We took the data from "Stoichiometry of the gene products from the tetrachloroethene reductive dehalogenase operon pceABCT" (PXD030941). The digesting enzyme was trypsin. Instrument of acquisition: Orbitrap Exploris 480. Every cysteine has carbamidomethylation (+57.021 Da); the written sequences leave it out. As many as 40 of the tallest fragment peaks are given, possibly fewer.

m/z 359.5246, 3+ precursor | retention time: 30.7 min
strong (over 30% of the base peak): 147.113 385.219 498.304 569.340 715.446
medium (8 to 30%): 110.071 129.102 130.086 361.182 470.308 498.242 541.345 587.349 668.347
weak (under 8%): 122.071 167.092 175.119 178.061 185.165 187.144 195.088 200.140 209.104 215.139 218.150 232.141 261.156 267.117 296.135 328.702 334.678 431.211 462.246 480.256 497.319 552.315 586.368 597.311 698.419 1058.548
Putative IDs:
#1 GHTIAVHEGR, almost certain
PTMs: none; Error: -0.3 ppm; Share of listed intensity explained: 20%; Backbone bonds with an ion: 8 of 9; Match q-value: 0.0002; Precursor neutral mass: 1075.552 Da; Termini: one end was not made by the enzyme
Explained peaks:
y4	498.242
Imm-H	110.071
y6	668.347
y3	361.182
b2	195.088
y2	232.141
a2	167.092
y5	597.311
y1	175.119
b3	296.135
y6²⁺	334.678
b5	480.256
b5-H2O	462.246